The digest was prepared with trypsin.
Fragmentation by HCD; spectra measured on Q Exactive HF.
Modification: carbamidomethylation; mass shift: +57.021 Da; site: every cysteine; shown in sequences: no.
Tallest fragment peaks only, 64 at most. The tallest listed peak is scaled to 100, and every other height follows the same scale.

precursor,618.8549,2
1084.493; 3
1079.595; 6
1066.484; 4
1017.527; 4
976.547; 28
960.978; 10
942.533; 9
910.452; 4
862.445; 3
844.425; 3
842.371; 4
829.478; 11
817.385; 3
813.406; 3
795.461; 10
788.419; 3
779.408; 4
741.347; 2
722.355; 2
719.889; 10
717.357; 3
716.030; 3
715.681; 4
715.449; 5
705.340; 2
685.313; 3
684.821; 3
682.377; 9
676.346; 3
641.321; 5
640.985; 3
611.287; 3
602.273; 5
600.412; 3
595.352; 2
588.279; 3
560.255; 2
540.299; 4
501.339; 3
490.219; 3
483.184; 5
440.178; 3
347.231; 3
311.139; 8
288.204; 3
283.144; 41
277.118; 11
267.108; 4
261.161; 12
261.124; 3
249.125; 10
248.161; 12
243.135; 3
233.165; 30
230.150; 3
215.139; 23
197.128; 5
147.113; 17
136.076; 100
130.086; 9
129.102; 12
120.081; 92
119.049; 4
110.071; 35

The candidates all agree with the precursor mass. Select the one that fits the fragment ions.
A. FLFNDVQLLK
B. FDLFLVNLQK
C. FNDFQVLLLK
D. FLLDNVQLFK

Candidate A, FLFNDVQLLK. Series b and y, matched ions: 6 for A, 1 for B, 1 for C and 3 for D.

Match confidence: 99%
Fragment assignments:
y1	147.113
y4	501.339
y5	600.412
y7	829.478
y8	976.547
b2	261.161
y1-H2O	129.102
y1-NH3	130.086
a2	233.165
imm F	120.081
Likely also present: YFEITDEHPYVHFLSTFVTK, charge 4, m/z 619.06; its peaks: y2 248.161, b2 311.139, y3 347.231, y6 682.377, y7 795.461, y8 942.533, y9 1079.595